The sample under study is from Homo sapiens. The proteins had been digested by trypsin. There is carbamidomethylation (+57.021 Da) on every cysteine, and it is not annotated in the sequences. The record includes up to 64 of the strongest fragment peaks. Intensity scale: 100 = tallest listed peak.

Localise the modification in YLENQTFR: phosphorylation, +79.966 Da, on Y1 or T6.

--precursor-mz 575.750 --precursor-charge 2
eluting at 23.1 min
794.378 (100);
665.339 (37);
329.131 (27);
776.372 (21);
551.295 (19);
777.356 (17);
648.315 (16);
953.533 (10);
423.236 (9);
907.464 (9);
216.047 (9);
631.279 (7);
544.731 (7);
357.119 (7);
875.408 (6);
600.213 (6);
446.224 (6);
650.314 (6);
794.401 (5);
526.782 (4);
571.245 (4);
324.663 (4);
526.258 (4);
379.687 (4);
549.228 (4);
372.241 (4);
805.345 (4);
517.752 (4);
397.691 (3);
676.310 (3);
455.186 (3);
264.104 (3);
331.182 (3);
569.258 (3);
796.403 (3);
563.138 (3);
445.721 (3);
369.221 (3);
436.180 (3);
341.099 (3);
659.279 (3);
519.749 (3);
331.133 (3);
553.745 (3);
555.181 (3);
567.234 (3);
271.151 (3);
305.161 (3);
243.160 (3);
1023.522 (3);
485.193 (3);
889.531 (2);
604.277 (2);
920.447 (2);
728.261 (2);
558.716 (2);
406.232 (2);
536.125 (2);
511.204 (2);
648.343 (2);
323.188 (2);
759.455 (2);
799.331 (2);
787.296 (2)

Agreement with y(4) at 551.295, y(5) at 665.339 and y(6) at 794.378 is found for Y1 but not for T6. The modification lies on Y1, hence Y(+79.97)LENQTFR.

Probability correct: 99%
Assignments:
794.378,y(6)
665.339,y(5)
329.131,a(2)
776.372,y(6)-18
551.295,y(4)
777.356,y(6)-17
648.315,y(5)-17
423.236,y(3)
907.464,y(7)
357.119,b(2)
600.213,b(4)
324.663,y(5)-17(2+)
397.691,y(6)(2+)
445.721,y(7)-17(2+)
567.234,prec-17(2+)
305.161,y(2)-17
728.261,b(5)